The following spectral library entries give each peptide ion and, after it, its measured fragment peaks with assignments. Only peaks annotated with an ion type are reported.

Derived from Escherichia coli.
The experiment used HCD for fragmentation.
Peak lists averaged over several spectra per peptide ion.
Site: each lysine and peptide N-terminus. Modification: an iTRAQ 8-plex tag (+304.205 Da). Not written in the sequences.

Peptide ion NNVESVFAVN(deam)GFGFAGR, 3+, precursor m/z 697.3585
102.056 17 immonium E
158.094 13 y(1)-17
175.120 28 y(1)
303.178 11 y(3)
305.211 19 tag ion
419.255 24 b(1)
507.272 21 y(5)
533.300 78 b(2)
632.369 40 b(3)
654.342 16 y(6)
711.364 86 y(7)
761.408 32 b(4)
809.367 14 y(8)-17
826.392 100 y(8)
830.435 71 b(5)-18
848.445 51 b(5)
925.462 39 y(9)
929.505 23 b(6)-18
947.515 43 b(6)
996.496 19 y(10)
1094.586 13 b(7)
1143.568 15 y(11)
Confidence: 0.99

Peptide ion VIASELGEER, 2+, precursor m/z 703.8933
102.056 10 immonium E
158.094 10 y(1)-17
175.120 68 y(1)
287.137 8 y(2)-17
304.164 46 y(2)
305.212 42 tag ion
376.287 19 a(1)
404.281 100 b(1)
490.229 10 y(4)
517.366 22 b(2)
588.404 9 b(3)
603.310 22 y(5)
804.480 10 b(5)
819.389 16 y(7)
890.426 39 y(8)
1003.513 78 y(9)
Confidence: 0.99

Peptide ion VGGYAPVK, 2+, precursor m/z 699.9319
136.077 14 immonium Y
305.211 68 tag ion
376.285 20 a(1)
404.279 100 b(1)
451.318 99 y(1)
461.299 26 b(2)
518.323 18 b(3)
647.441 68 y(3)
653.392 11 a(4)
681.388 52 b(4)
718.480 11 y(4)
752.424 63 b(5)
995.578 32 y(7)
Confidence: 0.99